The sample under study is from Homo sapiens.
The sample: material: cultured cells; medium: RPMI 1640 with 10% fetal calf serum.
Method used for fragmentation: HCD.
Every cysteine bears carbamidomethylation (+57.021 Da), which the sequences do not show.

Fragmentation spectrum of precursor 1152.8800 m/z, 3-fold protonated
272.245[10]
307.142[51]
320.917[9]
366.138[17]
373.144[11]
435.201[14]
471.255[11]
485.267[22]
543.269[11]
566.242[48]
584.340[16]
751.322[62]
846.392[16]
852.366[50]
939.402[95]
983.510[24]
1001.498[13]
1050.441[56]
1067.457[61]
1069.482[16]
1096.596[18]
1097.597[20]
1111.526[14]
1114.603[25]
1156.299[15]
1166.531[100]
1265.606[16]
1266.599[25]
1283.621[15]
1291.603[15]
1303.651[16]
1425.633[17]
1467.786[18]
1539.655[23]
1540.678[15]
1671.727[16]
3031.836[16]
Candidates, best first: {"IGSNIVTSQTIWEGLWMNCVVQSTGQMQCK as its M+1 isotope": "probable"}
Modified residues: only the fixed ones
Matched intensity: 76%
Bond coverage: 14 of 29
Taxon: Homo sapiens
Marked peaks: 307.14 -> y2, 435.20 -> y3, 485.27 -> b5, 566.24 -> y4, 584.34 -> b6, 751.32 -> y6, 852.37 -> y7, 939.40 -> y8, 983.51 -> b10-H2O, 1050.44 -> y9-NH3, 1067.46 -> y9, 1069.48 -> y18-H2O++, 1096.60 -> b11-H2O, 1097.60 -> b11-NH3, 1114.60 -> b11, 1166.53 -> y10, 1265.61 -> y11, 1266.60 -> y11 M+1, 1425.63 -> y12, 1539.66 -> y13